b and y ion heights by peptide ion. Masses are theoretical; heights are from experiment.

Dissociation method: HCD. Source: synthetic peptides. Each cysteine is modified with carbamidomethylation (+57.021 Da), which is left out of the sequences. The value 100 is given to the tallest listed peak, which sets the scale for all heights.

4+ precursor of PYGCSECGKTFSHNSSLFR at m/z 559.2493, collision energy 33
<peaks>
175.119 ... 65% y1
261.123 ... 31% b2
318.145 ... 9% b3
322.187 ... 8% y2
430.722 ... 38% y7²⁺
474.238 ... 24% y8²⁺
478.175 ... 9% b4
514.249 ... 10% y13³⁺
522.303 ... 32% y4
547.773 ... 10% y9²⁺
598.296 ... 34% y10²⁺
609.336 ... 74% y5
639.617 ... 17% y16³⁺
658.625 ... 37% y17³⁺
662.344 ... 8% y11²⁺
690.855 ... 37% y12²⁺
712.979 ... 27% y18³⁺
723.378 ... 96% y6
770.870 ... 39% y13²⁺
835.391 ... 27% y14²⁺
860.437 ... 100% y7
878.907 ... 54% y15²⁺
947.469 ... 20% y8
987.433 ... 22% y17²⁺
1195.585 ... 8% y10
</peaks>

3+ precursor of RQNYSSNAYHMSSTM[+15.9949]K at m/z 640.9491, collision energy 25
<peaks>
147.113 ... 15% y1
419.183 ... 54% y7²⁺
461.212 ... 38% b8²⁺
569.260 ... 20% y5
611.273 ... 100% b10²⁺
676.794 ... 49% b11²⁺
700.300 ... 61% y6
814.350 ... 16% b14²⁺
837.359 ... 60% y7
887.867 ... 21% b15²⁺
921.417 ... 56% b8
1000.423 ... 22% y8
1084.481 ... 46% b9
</peaks>

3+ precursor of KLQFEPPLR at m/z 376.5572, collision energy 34
<peaks>
175.119 ... 57% y1
185.626 ... 1% b3²⁺
193.132 ... 4% y3²⁺
241.658 ... 33% y4²⁺
242.186 ... 10% b2
288.203 ... 13% y2
306.179 ... 1% y5²⁺
370.245 ... 28% b3
385.256 ... 92% y3
482.309 ... 100% y4
500.285 ... 7% y8²⁺
517.313 ... 22% b4
611.351 ... 1% y5
646.356 ... 5% b5
</peaks>

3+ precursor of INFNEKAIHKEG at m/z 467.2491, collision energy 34
<peaks>
228.134 ... 36% b2
333.177 ... 95% y3
375.203 ... 10% b3
456.251 ... 9% y8²⁺
470.236 ... 77% y4
513.272 ... 33% y9²⁺
583.320 ... 30% y5
586.807 ... 67% y10²⁺
643.828 ... 100% y11²⁺
654.357 ... 46% y6
782.452 ... 33% y7
817.420 ... 12% b7
911.495 ... 22% y8
1025.537 ... 24% y9
</peaks>

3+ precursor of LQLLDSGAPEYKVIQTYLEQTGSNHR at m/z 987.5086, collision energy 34
<peaks>
175.119 ... 20% y1
242.150 ... 100% b2
312.178 ... 7% y2
355.234 ... 42% b3
400.194 ... 3% y7²⁺
426.221 ... 3% y3
468.318 ... 3% b4
513.253 ... 5% y4
570.274 ... 14% y5
671.322 ... 16% y6
798.436 ... 3% b8
799.381 ... 17% y7
887.466 ... 6% y15²⁺
928.423 ... 19% y8
960.509 ... 3% b17²⁺
968.997 ... 6% y16²⁺
1041.507 ... 19% y9
1082.045 ... 18% y18²⁺
1117.564 ... 4% y19²⁺
1146.074 ... 5% y20²⁺
1187.594 ... 3% b11
1189.590 ... 10% y21²⁺
1204.571 ... 13% y10
1247.104 ... 10% y22²⁺
1303.646 ... 7% y23²⁺
1305.618 ... 19% y11
1360.188 ... 6% y24²⁺
1433.677 ... 21% y12
1546.761 ... 20% y13
1645.829 ... 11% y14
1773.924 ... 4% y15
</peaks>

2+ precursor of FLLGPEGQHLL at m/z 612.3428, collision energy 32
<peaks>
132.102 ... 3% y1
245.186 ... 6% y2
261.160 ... 93% b2
374.244 ... 5% b3
382.245 ... 24% y3
397.214 ... 47% y7²⁺
425.725 ... 17% y8²⁺
431.265 ... 4% b4
482.267 ... 13% y9²⁺
510.303 ... 3% y4
538.809 ... 1% y10²⁺
567.325 ... 18% y5
696.367 ... 7% y6
793.420 ... 49% y7
850.442 ... 100% y8
963.526 ... 68% y9
1076.610 ... 4% y10
</peaks>

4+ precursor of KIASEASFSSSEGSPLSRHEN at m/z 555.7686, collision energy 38
<peaks>
133.061 ... 100% y1
242.186 ... 9% b2
262.103 ... 5% y2
313.223 ... 6% b3
378.193 ... 3% y6²⁺
399.162 ... 8% y3
400.255 ... 4% b4
426.720 ... 41% y7²⁺
470.236 ... 5% y8²⁺
498.746 ... 18% y9²⁺
529.298 ... 17% b5
555.263 ... 14% y4
563.268 ... 14% y10²⁺
600.335 ... 24% b6
606.784 ... 17% y11²⁺
641.302 ... 4% b13²⁺
642.295 ... 24% y5
650.300 ... 14% y12²⁺
687.367 ... 38% b7
693.816 ... 14% y13²⁺
755.379 ... 15% y6
834.436 ... 9% b8
852.432 ... 65% y7
939.464 ... 11% y8
996.486 ... 22% y9
1125.528 ... 5% y10
</peaks>

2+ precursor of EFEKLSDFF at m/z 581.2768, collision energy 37
<peaks>
166.086 ... 100% y1
277.118 ... 8% b2
313.155 ... 15% y2
406.161 ... 3% b3
534.256 ... 3% b4
647.340 ... 6% b5
734.372 ... 3% b6
756.393 ... 5% y6
849.399 ... 7% b7
885.435 ... 3% y7
996.467 ... 1% b8
</peaks>

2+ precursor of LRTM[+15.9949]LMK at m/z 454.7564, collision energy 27
<peaks>
147.113 ... 83% y1
259.641 ... 12% b4²⁺
270.192 ... 8% b2
278.153 ... 33% y2
316.183 ... 20% b5²⁺
371.240 ... 3% b3
381.704 ... 3% b6²⁺
398.214 ... 3% y6²⁺
518.276 ... 36% b4
631.360 ... 100% b5
639.320 ... 12% y5
762.400 ... 92% b6
</peaks>

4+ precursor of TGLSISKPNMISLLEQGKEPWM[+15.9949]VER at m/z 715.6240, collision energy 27
<peaks>
159.076 ... 22% b2
175.119 ... 5% y1
272.160 ... 23% b3
304.162 ... 2% y2
359.193 ... 12% b4
403.230 ... 3% y3
417.202 ... 4% y6²⁺
472.277 ... 6% b5
506.585 ... 4% y12³⁺
515.273 ... 6% b10²⁺
544.280 ... 1% y13³⁺
545.771 ... 2% y8²⁺
550.265 ... 3% y4
559.309 ... 2% b6
571.816 ... 2% b11²⁺
574.282 ... 15% y9²⁺
615.332 ... 6% b12²⁺
638.311 ... 15% y10²⁺
671.874 ... 1% b13²⁺
676.366 ... 1% b19³⁺
687.404 ... 3% b7
702.832 ... 35% y11²⁺
725.031 ... 8% y18³⁺
736.345 ... 2% y5
759.375 ... 31% y12²⁺
767.729 ... 7% y19³⁺
796.740 ... 26% y20³⁺
815.917 ... 17% y13²⁺
819.755 ... 2% b22³⁺
833.397 ... 21% y6
834.435 ... 29% y21³⁺
859.433 ... 59% y14²⁺
863.445 ... 100% y22³⁺
885.477 ... 4% b17²⁺
895.792 ... 3% b24³⁺
898.499 ... 3% b9
901.140 ... 18% y23³⁺
915.975 ... 9% y15²⁺
920.147 ... 13% y24³⁺
962.440 ... 8% y7
981.495 ... 2% y16²⁺
1014.046 ... 1% b19²⁺
1029.540 ... 15% b10
1038.516 ... 2% y17²⁺
1087.043 ... 30% y18²⁺
1090.535 ... 2% y8
1142.624 ... 4% b11
1147.556 ... 5% y9
1151.090 ... 3% y19²⁺
1194.606 ... 4% y20²⁺
1229.656 ... 4% b12
1275.615 ... 2% y10
1342.740 ... 1% b13
</peaks>

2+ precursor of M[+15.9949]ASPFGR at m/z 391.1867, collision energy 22
<peaks>
175.119 ... 2% y1
219.080 ... 69% b2
232.140 ... 19% y2
238.634 ... 12% y4²⁺
282.150 ... 6% y5²⁺
306.112 ... 20% b3
379.209 ... 7% y3
403.165 ... 1% b4
476.262 ... 100% y4
550.233 ... 1% b5
563.294 ... 77% y5
634.331 ... 19% y6
</peaks>

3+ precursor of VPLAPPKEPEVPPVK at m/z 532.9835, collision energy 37
<peaks>
147.113 ... 17% y1
197.128 ... 22% b2
220.647 ... 1% y4²⁺
246.181 ... 4% y2
310.213 ... 5% b3
343.234 ... 14% y3
381.250 ... 8% b4
383.229 ... 24% y7²⁺
440.287 ... 100% y4
478.302 ... 1% b5
511.798 ... 2% y9²⁺
529.798 ... 7% b10²⁺
539.355 ... 16% y5
560.324 ... 14% y10²⁺
575.355 ... 1% b6
579.332 ... 1% b11²⁺
608.850 ... 83% y11²⁺
644.369 ... 11% y12²⁺
668.398 ... 6% y6
700.911 ... 2% y13²⁺
703.450 ... 1% b7
765.451 ... 44% y7
832.493 ... 2% b8
894.493 ... 9% y8
1022.588 ... 3% y9
1058.588 ... 5% b10
1119.641 ... 21% y10
1216.694 ... 4% y11
</peaks>

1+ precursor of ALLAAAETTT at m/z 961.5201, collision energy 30
<peaks>
120.066 ... 1% y1
185.128 ... 39% b2
221.113 ... 8% y2
298.213 ... 90% b3
322.161 ... 9% y3
369.250 ... 88% b4
440.287 ... 100% b5
451.203 ... 3% y4
511.324 ... 62% b6
522.241 ... 3% y5
593.278 ... 2% y6
640.366 ... 30% b7
664.315 ... 2% y7
741.414 ... 10% b8
777.399 ... 1% y8
842.462 ... 1% b9
</peaks>

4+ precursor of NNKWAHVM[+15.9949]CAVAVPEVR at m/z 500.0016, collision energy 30
<peaks>
175.119 ... 4% y1
229.093 ... 2% b2
250.645 ... 14% y4²⁺
274.187 ... 12% y2
386.504 ... 1% b9³⁺
403.230 ... 4% y3
410.183 ... 1% b10³⁺
499.237 ... 2% b8²⁺
500.283 ... 100% y4
543.267 ... 1% b4
579.253 ... 3% b9²⁺
599.351 ... 1% y5
614.305 ... 1% b5
614.771 ... 12% b10²⁺
664.305 ... 8% b11²⁺
670.388 ... 5% y6
699.824 ... 6% b12²⁺
751.363 ... 1% b6
850.432 ... 1% b7
997.467 ... 1% b8
</peaks>